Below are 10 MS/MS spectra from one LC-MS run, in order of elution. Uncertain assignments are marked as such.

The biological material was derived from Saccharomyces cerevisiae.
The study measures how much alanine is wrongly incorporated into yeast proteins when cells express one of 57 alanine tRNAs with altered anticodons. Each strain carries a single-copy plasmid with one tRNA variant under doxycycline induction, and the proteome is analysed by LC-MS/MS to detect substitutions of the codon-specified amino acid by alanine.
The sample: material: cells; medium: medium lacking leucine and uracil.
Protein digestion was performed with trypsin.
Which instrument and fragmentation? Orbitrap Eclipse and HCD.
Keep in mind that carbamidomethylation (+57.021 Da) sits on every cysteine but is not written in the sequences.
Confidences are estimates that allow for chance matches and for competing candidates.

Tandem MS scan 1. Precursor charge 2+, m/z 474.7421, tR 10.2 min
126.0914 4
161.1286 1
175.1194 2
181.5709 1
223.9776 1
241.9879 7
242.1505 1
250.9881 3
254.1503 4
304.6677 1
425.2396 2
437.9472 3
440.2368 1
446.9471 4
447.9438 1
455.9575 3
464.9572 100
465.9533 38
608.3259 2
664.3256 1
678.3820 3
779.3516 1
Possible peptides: {"STSEIQQR": "uncertain"}
Fragment annotation:
126.0914 4 unknown
161.1286 1 unknown
175.1194 2 y(1)
181.5709 1 unknown
223.9776 1 unknown
241.9879 7 unknown
242.1505 1 unknown
250.9881 3 unknown
254.1503 4 unknown
304.6677 1 unknown
425.2396 2 unknown
437.9472 3 unknown
440.2368 1 unknown
446.9471 4 unknown
447.9438 1 unknown
455.9575 3 unknown
464.9572 100 unknown
465.9533 38 unknown
608.3259 2 unknown
664.3256 1 unknown
678.3820 3 unknown
779.3516 1 unknown

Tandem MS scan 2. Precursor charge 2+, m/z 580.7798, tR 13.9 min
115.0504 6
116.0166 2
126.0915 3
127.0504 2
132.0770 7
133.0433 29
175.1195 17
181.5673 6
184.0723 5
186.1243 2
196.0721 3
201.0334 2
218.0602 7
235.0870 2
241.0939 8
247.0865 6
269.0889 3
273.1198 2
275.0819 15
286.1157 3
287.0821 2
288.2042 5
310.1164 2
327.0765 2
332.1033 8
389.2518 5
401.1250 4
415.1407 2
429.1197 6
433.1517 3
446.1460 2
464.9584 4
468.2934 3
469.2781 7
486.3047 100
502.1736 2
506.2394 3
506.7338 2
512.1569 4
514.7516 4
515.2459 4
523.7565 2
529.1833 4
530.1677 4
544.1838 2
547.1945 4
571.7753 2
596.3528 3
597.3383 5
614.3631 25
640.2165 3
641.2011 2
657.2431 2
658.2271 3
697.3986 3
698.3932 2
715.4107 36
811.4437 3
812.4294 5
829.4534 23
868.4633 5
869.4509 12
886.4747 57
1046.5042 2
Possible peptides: {"GGCGNTQPTIR": "secure"}
Calculated mass: 1159.5404 Da | Precursor mass error: +4.0 ppm | Bond coverage: 9 of 10 | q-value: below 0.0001 | Stretches of unproven order: none
Fragment annotation:
115.0504 6 b(2)
116.0166 2 unknown
126.0915 3 unknown
127.0504 2 unknown
132.0770 7 unknown
133.0433 29 imm. C(cam)
175.1195 17 y(1)
181.5673 6 unknown
184.0723 5 unknown
186.1243 2 unknown
196.0721 3 unknown
201.0334 2 unknown
218.0602 7 int(GC)
235.0870 2 unknown
241.0939 8 unknown
247.0865 6 a(3)
269.0889 3 unknown
273.1198 2 int(GNT)
275.0819 15 b(3)
286.1157 3 unknown
287.0821 2 unknown
288.2042 5 y(2)
310.1164 2 unknown
327.0765 2 unknown
332.1033 8 b(4)
389.2518 5 y(3)
401.1250 4 unknown
415.1407 2 unknown
429.1197 6 b(5)-NH3
433.1517 3 int(CGNT)
446.1460 2 b(5)
464.9584 4 unknown
468.2934 3 y(4)-H2O
469.2781 7 y(4)-NH3
486.3047 100 y(4)
502.1736 2 unknown
506.2394 3 unknown
506.7338 2 unknown
512.1569 4 unknown
514.7516 4 y(9)-H2O(2+)
515.2459 4 y(9)-NH3(2+)
523.7565 2 y(9)(2+)
529.1833 4 b(6)-H2O
530.1677 4 b(6)-NH3
544.1838 2 unknown
547.1945 4 b(6)
571.7753 2 parent-H2O(2+)
596.3528 3 y(5)-H2O
597.3383 5 y(5)-NH3
614.3631 25 y(5)
640.2165 3 unknown
641.2011 2 unknown
657.2431 2 b(7)-H2O
658.2271 3 b(7)-NH3
697.3986 3 y(6)-H2O
698.3932 2 unknown
715.4107 36 y(6)
811.4437 3 y(7)-H2O
812.4294 5 y(7)-NH3
829.4534 23 y(7)
868.4633 5 y(8)-H2O
869.4509 12 y(8)-NH3
886.4747 57 y(8)
1046.5042 2 y(9)

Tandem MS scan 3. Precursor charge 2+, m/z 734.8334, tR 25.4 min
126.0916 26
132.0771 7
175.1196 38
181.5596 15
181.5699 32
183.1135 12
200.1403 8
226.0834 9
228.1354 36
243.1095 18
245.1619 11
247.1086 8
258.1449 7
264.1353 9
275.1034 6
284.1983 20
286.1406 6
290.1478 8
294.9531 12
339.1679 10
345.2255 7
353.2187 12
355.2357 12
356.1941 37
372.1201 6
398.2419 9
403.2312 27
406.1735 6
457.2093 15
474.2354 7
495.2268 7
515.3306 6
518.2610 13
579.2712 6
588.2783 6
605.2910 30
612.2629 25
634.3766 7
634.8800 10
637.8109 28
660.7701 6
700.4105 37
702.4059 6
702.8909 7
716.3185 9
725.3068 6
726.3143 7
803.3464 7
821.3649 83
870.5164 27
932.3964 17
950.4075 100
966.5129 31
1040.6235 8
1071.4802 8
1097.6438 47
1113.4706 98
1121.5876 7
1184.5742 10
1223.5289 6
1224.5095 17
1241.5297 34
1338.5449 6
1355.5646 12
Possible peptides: {"INQYESESDLDR": "secure"}
Calculated mass: 1467.6478 Da | Precursor mass error: +3.0 ppm | Bond coverage: 10 of 11 | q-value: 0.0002 | Stretches of unproven order: S6-E7
Fragment annotation:
126.0916 26 unknown
132.0771 7 unknown
175.1196 38 y(1)
181.5596 15 unknown
181.5699 32 unknown
183.1135 12 unknown
200.1403 8 a(2)
226.0834 9 unknown
228.1354 36 b(2)
243.1095 18 int(NQ)
245.1619 11 unknown
247.1086 8 unknown
258.1449 7 unknown
264.1353 9 unknown
275.1034 6 unknown
284.1983 20 unknown
286.1406 6 unknown
290.1478 8 y(2)
294.9531 12 unknown
339.1679 10 b(3)-NH3
345.2255 7 unknown
353.2187 12 unknown
355.2357 12 unknown
356.1941 37 b(3)
372.1201 6 unknown
398.2419 9 unknown
403.2312 27 y(3)
406.1735 6 int(NQY)
457.2093 15 unknown
474.2354 7 unknown
495.2268 7 unknown
515.3306 6 unknown
518.2610 13 y(4)
579.2712 6 unknown
588.2783 6 unknown
605.2910 30 y(5)
612.2629 25 y(10)-H2O(2+)
634.3766 7 unknown
634.8800 10 unknown
637.8109 28 unknown
660.7701 6 unknown
700.4105 37 unknown
702.4059 6 unknown
702.8909 7 unknown
716.3185 9 y(6)-H2O
725.3068 6 unknown
726.3143 7 parent-NH3(2+)
803.3464 7 y(7)-H2O
821.3649 83 y(7)
870.5164 27 unknown
932.3964 17 y(8)-H2O
950.4075 100 y(8)
966.5129 31 unknown
1040.6235 8 unknown
1071.4802 8 unknown
1097.6438 47 unknown
1113.4706 98 y(9)
1121.5876 7 unknown
1184.5742 10 unknown
1223.5289 6 y(10)-H2O
1224.5095 17 y(10)-NH3
1241.5297 34 y(10)
1338.5449 6 y(11)-NH3
1355.5646 12 y(11)

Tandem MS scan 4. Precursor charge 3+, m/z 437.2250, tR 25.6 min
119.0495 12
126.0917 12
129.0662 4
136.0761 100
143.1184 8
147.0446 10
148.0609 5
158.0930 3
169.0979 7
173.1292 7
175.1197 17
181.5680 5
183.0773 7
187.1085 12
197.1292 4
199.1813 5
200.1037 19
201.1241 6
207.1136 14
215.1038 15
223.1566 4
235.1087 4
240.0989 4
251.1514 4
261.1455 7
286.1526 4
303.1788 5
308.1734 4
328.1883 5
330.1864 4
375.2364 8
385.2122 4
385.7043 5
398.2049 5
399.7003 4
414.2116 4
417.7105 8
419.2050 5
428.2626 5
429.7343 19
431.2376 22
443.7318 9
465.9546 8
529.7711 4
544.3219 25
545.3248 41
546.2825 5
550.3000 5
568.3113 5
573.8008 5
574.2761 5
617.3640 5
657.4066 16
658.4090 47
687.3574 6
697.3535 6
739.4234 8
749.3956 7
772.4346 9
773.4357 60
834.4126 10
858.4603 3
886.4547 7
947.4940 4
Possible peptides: {"YAQIHEK(ac)HIE": "secure"}
Calculated mass: 1308.6463 Da | Precursor mass error: +5.3 ppm | Bond coverage: 9 of 9 | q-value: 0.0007 | Stretches of unproven order: none
Fragment annotation:
119.0495 12 unknown
126.0917 12 imm. K(ac)-NH3
129.0662 4 unknown
136.0761 100 imm. Y
143.1184 8 imm. K(ac)
147.0446 10 unknown
148.0609 5 y(1)
158.0930 3 unknown
169.0979 7 unknown
173.1292 7 unknown
175.1197 17 unknown
181.5680 5 unknown
183.0773 7 unknown
187.1085 12 unknown
197.1292 4 unknown
199.1813 5 unknown
200.1037 19 unknown
201.1241 6 unknown
207.1136 14 a(2)
215.1038 15 unknown
223.1566 4 unknown
235.1087 4 b(2)
240.0989 4 unknown
251.1514 4 unknown
261.1455 7 y(2)
286.1526 4 unknown
303.1788 5 unknown
308.1734 4 unknown
328.1883 5 unknown
330.1864 4 unknown
375.2364 8 unknown
385.2122 4 unknown
385.7043 5 unknown
398.2049 5 y(3)
399.7003 4 unknown
414.2116 4 unknown
417.7105 8 y(6)(2+)
419.2050 5 unknown
428.2626 5 unknown
429.7343 19 unknown
431.2376 22 unknown
443.7318 9 unknown
465.9546 8 unknown
529.7711 4 y(8)-NH3(2+)
544.3219 25 unknown
545.3248 41 unknown
546.2825 5 unknown
550.3000 5 y(4)-H2O
568.3113 5 y(4)
573.8008 5 y(9)(2+)
574.2761 5 int(HEK(ac)H)
617.3640 5 unknown
657.4066 16 unknown
658.4090 47 unknown
687.3574 6 unknown
697.3535 6 y(5)
739.4234 8 unknown
749.3956 7 unknown
772.4346 9 unknown
773.4357 60 unknown
834.4126 10 y(6)
858.4603 3 unknown
886.4547 7 unknown
947.4940 4 y(7)

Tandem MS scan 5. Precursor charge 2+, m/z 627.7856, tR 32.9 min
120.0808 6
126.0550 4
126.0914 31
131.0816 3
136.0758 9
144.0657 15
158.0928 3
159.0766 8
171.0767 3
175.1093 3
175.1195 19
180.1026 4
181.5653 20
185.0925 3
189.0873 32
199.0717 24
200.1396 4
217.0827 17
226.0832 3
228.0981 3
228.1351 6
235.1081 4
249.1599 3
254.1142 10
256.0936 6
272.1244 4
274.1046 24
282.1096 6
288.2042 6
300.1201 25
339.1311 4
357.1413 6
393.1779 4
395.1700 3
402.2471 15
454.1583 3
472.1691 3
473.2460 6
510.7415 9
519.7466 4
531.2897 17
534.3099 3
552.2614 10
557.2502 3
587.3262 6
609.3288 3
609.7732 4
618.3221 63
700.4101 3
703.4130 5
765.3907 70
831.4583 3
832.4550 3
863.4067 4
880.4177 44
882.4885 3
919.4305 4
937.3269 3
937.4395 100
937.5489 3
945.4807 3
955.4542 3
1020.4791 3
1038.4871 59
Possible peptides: {"DTTGDFSENIR": "secure"}
Calculated mass: 1253.5524 Da | Precursor mass error: +3.4 ppm | Bond coverage: 9 of 10 | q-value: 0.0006 | Stretches of unproven order: D1-T2
Fragment annotation:
120.0808 6 imm. F
126.0550 4 unknown
126.0914 31 unknown
131.0816 3 int(TG-CO)
136.0758 9 unknown
144.0657 15 unknown
158.0928 3 y(1)-NH3
159.0766 8 int(TG)
171.0767 3 unknown
175.1093 3 unknown
175.1195 19 y(1)
180.1026 4 unknown
181.5653 20 unknown
185.0925 3 unknown
189.0873 32 a(2)
199.0717 24 b(2)-H2O
200.1396 4 int(NI-CO)
217.0827 17 b(2)
226.0832 3 unknown
228.0981 3 unknown
228.1351 6 int(NI)
235.1081 4 int(FS)
249.1599 3 unknown
254.1142 10 unknown
256.0936 6 int(TGD-H2O)
272.1244 4 unknown
274.1046 24 int(TGD)
282.1096 6 unknown
288.2042 6 y(2)
300.1201 25 b(3)-H2O
339.1311 4 unknown
357.1413 6 b(4)-H2O
393.1779 4 unknown
395.1700 3 unknown
402.2471 15 y(3)
454.1583 3 unknown
472.1691 3 b(5)-H2O
473.2460 6 unknown
510.7415 9 y(9)-H2O(2+)
519.7466 4 y(9)(2+)
531.2897 17 y(4)
534.3099 3 unknown
552.2614 10 unknown
557.2502 3 unknown
587.3262 6 unknown
609.3288 3 unknown
609.7732 4 unknown
618.3221 63 y(5)
700.4101 3 unknown
703.4130 5 unknown
765.3907 70 y(6)
831.4583 3 unknown
832.4550 3 unknown
863.4067 4 unknown
880.4177 44 y(7)
882.4885 3 unknown
919.4305 4 y(8)-H2O
937.3269 3 unknown
937.4395 100 y(8)
937.5489 3 unknown
945.4807 3 unknown
955.4542 3 unknown
1020.4791 3 y(9)-H2O
1038.4871 59 y(9)

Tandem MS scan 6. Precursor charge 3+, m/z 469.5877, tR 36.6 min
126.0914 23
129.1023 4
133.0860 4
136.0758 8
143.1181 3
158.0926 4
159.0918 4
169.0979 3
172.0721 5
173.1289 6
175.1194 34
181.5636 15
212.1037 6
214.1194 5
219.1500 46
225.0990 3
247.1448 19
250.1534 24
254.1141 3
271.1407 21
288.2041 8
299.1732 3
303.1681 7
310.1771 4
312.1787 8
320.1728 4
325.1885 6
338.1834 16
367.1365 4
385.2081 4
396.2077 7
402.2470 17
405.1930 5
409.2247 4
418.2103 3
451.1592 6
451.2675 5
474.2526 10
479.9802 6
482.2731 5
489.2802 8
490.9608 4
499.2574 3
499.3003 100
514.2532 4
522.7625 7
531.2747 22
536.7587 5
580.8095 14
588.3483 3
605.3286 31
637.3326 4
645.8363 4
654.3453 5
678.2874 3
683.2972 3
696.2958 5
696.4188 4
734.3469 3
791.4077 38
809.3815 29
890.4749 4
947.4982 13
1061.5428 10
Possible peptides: {"VFVNGVWHGVHR": "secure"}
Calculated mass: 1405.7367 Da | Precursor mass error: +3.2 ppm | Bond coverage: 9 of 11 | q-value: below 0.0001 | Stretches of unproven order: H8-V10
Fragment annotation:
126.0914 23 unknown
129.1023 4 unknown
133.0860 4 unknown
136.0758 8 unknown
143.1181 3 unknown
158.0926 4 y(1)-NH3
159.0918 4 imm. W
169.0979 3 unknown
172.0721 5 int(NG)
173.1289 6 unknown
175.1194 34 y(1)
181.5636 15 unknown
212.1037 6 unknown
214.1194 5 int(VN)
219.1500 46 a(2)
225.0990 3 unknown
247.1448 19 b(2)
250.1534 24 unknown
254.1141 3 unknown
271.1407 21 int(VNG)
288.2041 8 unknown
299.1732 3 unknown
303.1681 7 y(5)(2+)
310.1771 4 unknown
312.1787 8 y(2)
320.1728 4 unknown
325.1885 6 unknown
338.1834 16 unknown
367.1365 4 unknown
385.2081 4 unknown
396.2077 7 y(6)(2+)
402.2470 17 unknown
405.1930 5 unknown
409.2247 4 unknown
418.2103 3 int(FVNG)
451.1592 6 unknown
451.2675 5 unknown
474.2526 10 y(8)(2+)
479.9802 6 unknown
482.2731 5 unknown
489.2802 8 unknown
490.9608 4 unknown
499.2574 3 unknown
499.3003 100 unknown
514.2532 4 unknown
522.7625 7 y(9)-NH3(2+)
531.2747 22 y(9)(2+)
536.7587 5 unknown
580.8095 14 y(10)(2+)
588.3483 3 unknown
605.3286 31 y(5)
637.3326 4 unknown
645.8363 4 y(11)-NH3(2+)
654.3453 5 y(11)(2+)
678.2874 3 unknown
683.2972 3 unknown
696.2958 5 unknown
696.4188 4 unknown
734.3469 3 unknown
791.4077 38 y(6)
809.3815 29 unknown
890.4749 4 y(7)
947.4982 13 y(8)
1061.5428 10 y(9)

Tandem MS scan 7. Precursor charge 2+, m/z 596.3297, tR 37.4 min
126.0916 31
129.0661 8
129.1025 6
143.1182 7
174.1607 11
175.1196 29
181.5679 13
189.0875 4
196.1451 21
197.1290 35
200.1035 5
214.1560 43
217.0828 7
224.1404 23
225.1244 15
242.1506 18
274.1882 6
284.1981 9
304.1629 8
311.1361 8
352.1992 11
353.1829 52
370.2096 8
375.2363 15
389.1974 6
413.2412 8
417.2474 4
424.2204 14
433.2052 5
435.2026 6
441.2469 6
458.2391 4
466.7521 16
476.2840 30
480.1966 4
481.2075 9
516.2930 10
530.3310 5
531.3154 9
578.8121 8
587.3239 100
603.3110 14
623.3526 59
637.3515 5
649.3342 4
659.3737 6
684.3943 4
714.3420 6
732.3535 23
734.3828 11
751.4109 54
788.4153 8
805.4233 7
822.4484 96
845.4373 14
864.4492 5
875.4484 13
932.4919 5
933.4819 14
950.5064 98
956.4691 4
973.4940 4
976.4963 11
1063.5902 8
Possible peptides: {"QLQAQFTTVR": "secure"}
Calculated mass: 1190.6408 Da | Precursor mass error: +3.4 ppm | Bond coverage: 9 of 9 | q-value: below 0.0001 | Stretches of unproven order: none
Fragment annotation:
126.0916 31 unknown
129.0661 8 unknown
129.1025 6 unknown
143.1182 7 unknown
174.1607 11 unknown
175.1196 29 y(1)
181.5679 13 unknown
189.0875 4 unknown
196.1451 21 unknown
197.1290 35 unknown
200.1035 5 int(QA)
214.1560 43 a(2)
217.0828 7 unknown
224.1404 23 b(2)-H2O
225.1244 15 b(2)-NH3
242.1506 18 b(2)
274.1882 6 y(2)
284.1981 9 unknown
304.1629 8 unknown
311.1361 8 unknown
352.1992 11 b(3)-H2O
353.1829 52 b(3)-NH3
370.2096 8 b(3)
375.2363 15 y(3)
389.1974 6 unknown
413.2412 8 unknown
417.2474 4 unknown
424.2204 14 b(4)-NH3
433.2052 5 unknown
435.2026 6 unknown
441.2469 6 b(4)
458.2391 4 unknown
466.7521 16 y(8)-H2O(2+)
476.2840 30 y(4)
480.1966 4 unknown
481.2075 9 unknown
516.2930 10 unknown
530.3310 5 unknown
531.3154 9 unknown
578.8121 8 unknown
587.3239 100 parent-H2O(2+)
603.3110 14 unknown
623.3526 59 y(5)
637.3515 5 unknown
649.3342 4 unknown
659.3737 6 unknown
684.3943 4 unknown
714.3420 6 unknown
732.3535 23 unknown
734.3828 11 y(6)-NH3
751.4109 54 y(6)
788.4153 8 unknown
805.4233 7 y(7)-NH3
822.4484 96 y(7)
845.4373 14 unknown
864.4492 5 unknown
875.4484 13 unknown
932.4919 5 y(8)-H2O
933.4819 14 y(8)-NH3
950.5064 98 y(8)
956.4691 4 unknown
973.4940 4 unknown
976.4963 11 unknown
1063.5902 8 y(9)

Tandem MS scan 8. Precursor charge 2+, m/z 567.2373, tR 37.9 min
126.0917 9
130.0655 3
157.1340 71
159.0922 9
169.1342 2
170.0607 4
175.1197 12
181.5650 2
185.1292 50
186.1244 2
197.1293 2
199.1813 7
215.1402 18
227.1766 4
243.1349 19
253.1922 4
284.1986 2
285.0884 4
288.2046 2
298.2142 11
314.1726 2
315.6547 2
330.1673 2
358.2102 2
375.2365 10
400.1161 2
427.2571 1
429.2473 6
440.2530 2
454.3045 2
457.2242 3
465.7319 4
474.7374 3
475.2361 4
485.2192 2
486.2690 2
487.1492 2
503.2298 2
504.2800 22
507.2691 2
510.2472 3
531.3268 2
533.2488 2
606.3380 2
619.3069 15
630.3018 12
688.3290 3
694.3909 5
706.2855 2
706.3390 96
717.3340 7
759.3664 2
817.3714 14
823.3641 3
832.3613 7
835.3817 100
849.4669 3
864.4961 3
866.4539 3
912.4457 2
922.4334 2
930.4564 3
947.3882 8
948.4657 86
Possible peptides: {"WDDSPGWDR": "probable"}
Calculated mass: 1132.4574 Da | Precursor mass error: +2.3 ppm | Bond coverage: 6 of 8 | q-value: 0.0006 | Stretches of unproven order: G6-D8
Fragment annotation:
126.0917 9 unknown
130.0655 3 unknown
157.1340 71 unknown
159.0922 9 imm. W
169.1342 2 unknown
170.0607 4 unknown
175.1197 12 y(1)
181.5650 2 unknown
185.1292 50 unknown
186.1244 2 unknown
197.1293 2 unknown
199.1813 7 unknown
215.1402 18 unknown
227.1766 4 unknown
243.1349 19 unknown
253.1922 4 unknown
284.1986 2 unknown
285.0884 4 unknown
288.2046 2 unknown
298.2142 11 unknown
314.1726 2 unknown
315.6547 2 y(5)(2+)
330.1673 2 unknown
358.2102 2 unknown
375.2365 10 unknown
400.1161 2 unknown
427.2571 1 unknown
429.2473 6 unknown
440.2530 2 unknown
454.3045 2 unknown
457.2242 3 unknown
465.7319 4 unknown
474.7374 3 unknown
475.2361 4 unknown
485.2192 2 unknown
486.2690 2 unknown
487.1492 2 unknown
503.2298 2 unknown
504.2800 22 unknown
507.2691 2 unknown
510.2472 3 unknown
531.3268 2 unknown
533.2488 2 y(4)
606.3380 2 unknown
619.3069 15 unknown
630.3018 12 y(5)
688.3290 3 unknown
694.3909 5 unknown
706.2855 2 unknown
706.3390 96 unknown
717.3340 7 y(6)
759.3664 2 unknown
817.3714 14 unknown
823.3641 3 unknown
832.3613 7 y(7)
835.3817 100 unknown
849.4669 3 unknown
864.4961 3 unknown
866.4539 3 unknown
912.4457 2 unknown
922.4334 2 unknown
930.4564 3 unknown
947.3882 8 y(8)
948.4657 86 unknown
Looks chimeric with: ALLESDESLR, 2+, precursor 566.80. Ions: 185.1292 [b(2)], 288.2046 [y(2)], 298.2142 [b(3)], 375.2365 [y(3)], 427.2571 [b(4)], 504.2800 [y(4)], 619.3069 [y(5)], 706.3390 [y(6)], 835.3817 [y(7)], 948.4657 [y(8)]

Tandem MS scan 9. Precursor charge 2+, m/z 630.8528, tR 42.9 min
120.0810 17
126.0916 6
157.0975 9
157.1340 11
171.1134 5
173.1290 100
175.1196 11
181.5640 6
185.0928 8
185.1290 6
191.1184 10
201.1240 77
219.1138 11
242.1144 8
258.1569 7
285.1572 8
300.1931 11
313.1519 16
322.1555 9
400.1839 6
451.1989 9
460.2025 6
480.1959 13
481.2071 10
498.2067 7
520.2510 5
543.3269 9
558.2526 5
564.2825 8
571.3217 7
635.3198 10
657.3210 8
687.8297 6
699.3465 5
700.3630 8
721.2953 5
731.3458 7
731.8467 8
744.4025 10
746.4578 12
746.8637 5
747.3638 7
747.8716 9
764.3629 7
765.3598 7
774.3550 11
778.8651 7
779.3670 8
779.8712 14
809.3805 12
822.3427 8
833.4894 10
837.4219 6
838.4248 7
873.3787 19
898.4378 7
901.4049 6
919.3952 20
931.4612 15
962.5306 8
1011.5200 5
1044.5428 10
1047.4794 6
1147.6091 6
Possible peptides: {"IGQESPVIVYR": "probable"}
Calculated mass: 1259.6874 Da | Precursor mass error: +2.9 ppm | Bond coverage: 6 of 10 | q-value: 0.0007 | Stretches of unproven order: P6-Y10
Fragment annotation:
120.0810 17 unknown
126.0916 6 unknown
157.0975 9 unknown
157.1340 11 unknown
171.1134 5 b(2)
173.1290 100 unknown
175.1196 11 y(1)
181.5640 6 unknown
185.0928 8 unknown
185.1290 6 unknown
191.1184 10 unknown
201.1240 77 unknown
219.1138 11 unknown
242.1144 8 unknown
258.1569 7 unknown
285.1572 8 unknown
300.1931 11 unknown
313.1519 16 unknown
322.1555 9 unknown
400.1839 6 unknown
451.1989 9 unknown
460.2025 6 unknown
480.1959 13 unknown
481.2071 10 unknown
498.2067 7 unknown
520.2510 5 unknown
543.3269 9 unknown
558.2526 5 unknown
564.2825 8 unknown
571.3217 7 unknown
635.3198 10 unknown
657.3210 8 unknown
687.8297 6 unknown
699.3465 5 unknown
700.3630 8 unknown
721.2953 5 unknown
731.3458 7 unknown
731.8467 8 unknown
744.4025 10 unknown
746.4578 12 y(6)
746.8637 5 unknown
747.3638 7 unknown
747.8716 9 unknown
764.3629 7 unknown
765.3598 7 unknown
774.3550 11 unknown
778.8651 7 unknown
779.3670 8 unknown
779.8712 14 unknown
809.3805 12 unknown
822.3427 8 unknown
833.4894 10 y(7)
837.4219 6 unknown
838.4248 7 unknown
873.3787 19 unknown
898.4378 7 unknown
901.4049 6 unknown
919.3952 20 unknown
931.4612 15 unknown
962.5306 8 y(8)
1011.5200 5 unknown
1044.5428 10 unknown
1047.4794 6 unknown
1147.6091 6 y(10)

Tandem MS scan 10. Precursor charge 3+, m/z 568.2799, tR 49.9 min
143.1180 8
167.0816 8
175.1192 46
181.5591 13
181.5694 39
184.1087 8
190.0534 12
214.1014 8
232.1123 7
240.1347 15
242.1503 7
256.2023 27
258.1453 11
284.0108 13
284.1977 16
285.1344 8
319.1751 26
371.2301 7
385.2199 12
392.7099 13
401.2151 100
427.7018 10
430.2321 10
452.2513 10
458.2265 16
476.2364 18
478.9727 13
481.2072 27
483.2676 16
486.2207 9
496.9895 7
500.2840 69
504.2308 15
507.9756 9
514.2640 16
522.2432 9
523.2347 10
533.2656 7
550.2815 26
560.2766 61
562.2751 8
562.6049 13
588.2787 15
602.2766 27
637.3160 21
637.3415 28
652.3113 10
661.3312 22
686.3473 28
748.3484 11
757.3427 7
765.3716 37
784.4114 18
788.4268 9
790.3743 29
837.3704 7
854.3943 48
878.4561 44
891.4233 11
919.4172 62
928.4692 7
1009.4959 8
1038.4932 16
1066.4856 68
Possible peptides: {"RLDEFEEFHVPER": "secure"}
Calculated mass: 1701.8111 Da | Precursor mass error: +4.0 ppm | Bond coverage: 9 of 12 | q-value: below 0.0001 | Stretches of unproven order: R1-D3, P11-E12
Fragment annotation:
143.1180 8 unknown
167.0816 8 unknown
175.1192 46 y(1)
181.5591 13 unknown
181.5694 39 unknown
184.1087 8 b(3)-H2O(2+)
190.0534 12 unknown
214.1014 8 unknown
232.1123 7 unknown
240.1347 15 unknown
242.1503 7 unknown
256.2023 27 unknown
258.1453 11 unknown
284.0108 13 unknown
284.1977 16 unknown
285.1344 8 int(FH)
319.1751 26 y(5)(2+)
371.2301 7 unknown
385.2199 12 b(3)
392.7099 13 y(6)(2+)
401.2151 100 y(3)
427.7018 10 unknown
430.2321 10 unknown
452.2513 10 unknown
458.2265 16 unknown
476.2364 18 unknown
478.9727 13 unknown
481.2072 27 unknown
483.2676 16 unknown
486.2207 9 unknown
496.9895 7 unknown
500.2840 69 y(4)
504.2308 15 unknown
507.9756 9 unknown
514.2640 16 b(4)
522.2432 9 unknown
523.2347 10 unknown
533.2656 7 unknown
550.2815 26 unknown
560.2766 61 unknown
562.2751 8 parent-H2O(3+)
562.6049 13 parent-NH3(3+)
588.2787 15 unknown
602.2766 27 b(9)(2+)
637.3160 21 unknown
637.3415 28 y(5)
652.3113 10 unknown
661.3312 22 b(5)
686.3473 28 unknown
748.3484 11 unknown
757.3427 7 unknown
765.3716 37 unknown
784.4114 18 y(6)
788.4268 9 unknown
790.3743 29 b(6)
837.3704 7 unknown
854.3943 48 unknown
878.4561 44 unknown
891.4233 11 a(7)
919.4172 62 b(7)
928.4692 7 unknown
1009.4959 8 unknown
1038.4932 16 a(8)
1066.4856 68 b(8)